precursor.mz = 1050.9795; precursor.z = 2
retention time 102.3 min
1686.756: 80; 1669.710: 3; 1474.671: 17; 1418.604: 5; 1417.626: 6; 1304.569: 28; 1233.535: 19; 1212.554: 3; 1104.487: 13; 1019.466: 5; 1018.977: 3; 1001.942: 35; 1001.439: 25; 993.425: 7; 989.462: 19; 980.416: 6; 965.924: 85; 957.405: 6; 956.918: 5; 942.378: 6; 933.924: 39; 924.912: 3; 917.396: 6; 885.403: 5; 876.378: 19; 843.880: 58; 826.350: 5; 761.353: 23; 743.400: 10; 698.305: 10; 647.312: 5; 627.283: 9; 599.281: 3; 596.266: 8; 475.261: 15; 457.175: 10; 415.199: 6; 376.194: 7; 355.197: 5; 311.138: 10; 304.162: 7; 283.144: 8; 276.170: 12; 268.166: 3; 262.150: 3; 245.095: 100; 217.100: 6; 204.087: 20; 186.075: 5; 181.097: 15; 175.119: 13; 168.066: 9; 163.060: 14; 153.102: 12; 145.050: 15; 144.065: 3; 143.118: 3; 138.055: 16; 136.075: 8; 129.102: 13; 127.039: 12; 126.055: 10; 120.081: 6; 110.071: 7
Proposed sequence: AVPM[Oxidation]PDGLAEDIDNGDVNSR
Assignment confidence: secure, 99%
PTMs: oxidation on M4
Chemical formula: C85H137N25O35S
Precursor error: +0.7 ppm
Cleavages seen: 15 of 19
Neutral mass: 2099.944 Da
Annotation: 175.119 [y1] | 262.150 [y2] | 376.194 [y3] | 475.261 [y4] | 647.312 [y6] | 761.353 [y7] | 876.378 [y8] | 989.462 [y9] | 1104.487 [y10] | 1233.535 [y11] | 1304.569 [y12] | 1474.671 [y14] | 1686.756 [y16] | 843.880 [y16²⁺] | 917.396 [y17²⁺] | 965.924 [y18²⁺] | 268.166 [b3] | 415.199 [b4] | 627.283 [b6] | 1669.710 [y16-NH3] | 885.403 [y17-CH4SO²⁺] | 933.924 [y18-CH4SO²⁺] | 956.918 [y18-H2O²⁺] | 957.405 [y18-NH3²⁺] | 153.102 [b2-H2O] | 143.118 [a2] | 599.281 [a6] | 1018.977 [precursor-CH4SO²⁺] | 217.100 [int PM[Oxidation]-CO] | 245.095 [int PM[Oxidation]] | 457.175 [int PM[Oxidation]PD]

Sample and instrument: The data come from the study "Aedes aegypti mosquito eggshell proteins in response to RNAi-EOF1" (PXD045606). The sample was taken from Aedes aegypti aegypti. The protease used was trypsin. What were the spectra measured on? Q Exactive Plus.